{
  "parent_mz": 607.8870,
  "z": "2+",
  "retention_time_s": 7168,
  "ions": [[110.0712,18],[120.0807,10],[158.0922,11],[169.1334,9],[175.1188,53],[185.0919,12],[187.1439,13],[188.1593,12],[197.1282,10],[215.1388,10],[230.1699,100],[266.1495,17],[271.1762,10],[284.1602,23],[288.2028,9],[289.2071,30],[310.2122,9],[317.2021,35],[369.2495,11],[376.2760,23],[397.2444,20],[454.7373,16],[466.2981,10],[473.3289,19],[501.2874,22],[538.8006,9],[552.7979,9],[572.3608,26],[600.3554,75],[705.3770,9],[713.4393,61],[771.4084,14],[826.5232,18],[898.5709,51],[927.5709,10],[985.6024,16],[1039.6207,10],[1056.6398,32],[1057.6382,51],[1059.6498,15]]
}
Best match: [TMT6plex]-SPSVLLTLR (0.99)
Modified residues: a TMT 6/10/11-plex tag on the N-terminus; Calculated monoisotopic mass: 1213.7597 Da; Error: -0.2 ppm; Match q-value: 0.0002; Residues the ladder does not order: P2-S3
Peaks accounted for: 175.1188 [y1] | 288.2028 [y2] | 898.5709 [y8] | 317.2021 [b1] | 501.2874 [b3] | 600.3554 [b4] | 713.4393 [b5] | 826.5232 [b6] | 927.5709 [b7] | 158.0922 [y1-NH3] | 271.1762 [y2-NH3] | 289.2071 [a1] | 572.3608 [a4] | 185.0919 [internal PS] | 187.1439 [internal LT-CO] | 197.1282 [internal LT-H2O] | 215.1388 [internal LT] | 266.1495 [internal PSV-H2O] | 284.1602 [internal PSV] | 397.2444 [internal PSVL] | 230.1699 [whole tag]

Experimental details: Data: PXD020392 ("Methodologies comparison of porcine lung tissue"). The origin of the sample is Sus scrofa domesticus. Conditions of this sample: material: lung tissue; tmt mix: control and hydrogen sulfide inhalation lung samples; fraction: fraction 4. The protease used was trypsin. Mass spectrometer Orbitrap Fusion Lumos, fragmentation HCD.